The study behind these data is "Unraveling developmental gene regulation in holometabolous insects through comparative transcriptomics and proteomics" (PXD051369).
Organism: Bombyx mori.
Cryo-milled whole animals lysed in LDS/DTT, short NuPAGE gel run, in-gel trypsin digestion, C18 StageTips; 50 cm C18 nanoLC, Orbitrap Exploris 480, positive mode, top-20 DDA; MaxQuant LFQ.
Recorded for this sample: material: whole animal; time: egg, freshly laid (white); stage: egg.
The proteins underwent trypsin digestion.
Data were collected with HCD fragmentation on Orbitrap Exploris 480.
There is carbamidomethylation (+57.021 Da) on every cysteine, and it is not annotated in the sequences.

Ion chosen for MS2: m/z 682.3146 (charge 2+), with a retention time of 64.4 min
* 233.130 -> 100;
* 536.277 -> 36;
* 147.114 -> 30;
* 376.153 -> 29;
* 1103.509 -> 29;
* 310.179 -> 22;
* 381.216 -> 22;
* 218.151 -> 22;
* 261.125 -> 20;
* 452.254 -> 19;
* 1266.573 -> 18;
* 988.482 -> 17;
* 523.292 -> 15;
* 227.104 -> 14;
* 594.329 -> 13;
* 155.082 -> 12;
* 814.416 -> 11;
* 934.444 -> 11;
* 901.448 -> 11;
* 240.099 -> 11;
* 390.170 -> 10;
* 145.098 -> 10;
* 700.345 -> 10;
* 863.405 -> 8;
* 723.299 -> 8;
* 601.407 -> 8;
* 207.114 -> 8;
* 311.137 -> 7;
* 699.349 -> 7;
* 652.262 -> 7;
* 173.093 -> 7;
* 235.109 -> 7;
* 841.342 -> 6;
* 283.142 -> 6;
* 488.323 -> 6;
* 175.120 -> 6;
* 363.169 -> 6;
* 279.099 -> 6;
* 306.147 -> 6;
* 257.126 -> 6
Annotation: y1 +K (147.114), y2 +A (218.151), y3 +Y (381.216), y4 +A (452.254), y5 +A (523.292), y6 +A (594.329), y8 +GY (814.416), y9 +S (901.448), y10 +S (988.482), y11 +D (1103.509), y12 +Y (1266.573), b2 +PY (261.125), b3 +D (376.153), b8 (841.342), a2 (233.130), YA-CO internal (207.114), YA internal (235.109), YD internal (279.099), YAA internal (306.147), GYAA internal (363.169)
Likeliest peptide: PYDSSGYAAAYAK
P(correct): 99%
Elemental formula: C62H86N14O21
Calculated mass: 1362.6092 Da
Precursor error: +4.0 ppm
Explained intensity: 65%
Cleavages seen: 11 of 12
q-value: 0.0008
Order not shown by the fragments: G6-Y7